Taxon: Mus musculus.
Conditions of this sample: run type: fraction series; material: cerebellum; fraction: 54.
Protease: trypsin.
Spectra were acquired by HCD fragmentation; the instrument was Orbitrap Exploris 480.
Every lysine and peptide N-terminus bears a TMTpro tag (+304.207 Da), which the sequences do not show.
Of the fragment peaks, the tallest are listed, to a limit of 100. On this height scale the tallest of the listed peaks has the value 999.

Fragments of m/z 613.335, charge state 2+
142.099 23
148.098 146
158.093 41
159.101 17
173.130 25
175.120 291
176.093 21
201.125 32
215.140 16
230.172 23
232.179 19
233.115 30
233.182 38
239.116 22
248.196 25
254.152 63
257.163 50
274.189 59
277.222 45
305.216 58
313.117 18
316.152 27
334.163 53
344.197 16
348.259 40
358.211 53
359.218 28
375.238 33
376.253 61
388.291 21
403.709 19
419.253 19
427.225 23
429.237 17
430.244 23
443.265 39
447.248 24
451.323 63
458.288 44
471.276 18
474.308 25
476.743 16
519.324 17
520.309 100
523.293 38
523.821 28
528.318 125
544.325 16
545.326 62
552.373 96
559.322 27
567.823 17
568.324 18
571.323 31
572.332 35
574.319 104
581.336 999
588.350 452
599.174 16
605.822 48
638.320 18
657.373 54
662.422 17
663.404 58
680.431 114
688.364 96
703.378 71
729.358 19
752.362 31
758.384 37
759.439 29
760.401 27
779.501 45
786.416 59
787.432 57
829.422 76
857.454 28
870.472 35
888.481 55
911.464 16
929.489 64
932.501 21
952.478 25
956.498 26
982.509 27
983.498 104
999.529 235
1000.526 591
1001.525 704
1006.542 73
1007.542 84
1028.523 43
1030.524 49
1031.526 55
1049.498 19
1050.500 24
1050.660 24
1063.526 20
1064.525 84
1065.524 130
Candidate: AM[Oxidation]DNVTVR
Assignment confidence: high
Also possible: none found
Modified residues: oxidation on M2; Formula: C44[13C]7H89N13[15N]2O17S; Explained intensity: 38%; Residues the ladder does not order: none
Matched peaks:
ion	m/z
y(1)-NH3+	158.093
y(1)+	175.120
y(2)-NH3+	257.163
y(2)+	274.189
intact tag	305.216
a(1)+	348.259
y(3)-NH3+	358.211
y(3)+	375.238
b(1)+	376.253
y(4)+	474.308
b(2)+	523.293
y(5)-NH3+	571.323
b(3)-CH4SO+	574.319
parent-CH4SO++	581.336
y(5)+	588.350
b(3)+	638.320
b(4)-CH4SO+	688.364
y(6)+	703.378
b(4)+	752.362
y(7)-CH4SO+	786.416
b(5)-CH4SO+	787.432
b(6)-CH4SO+	888.481
b(6)+	952.478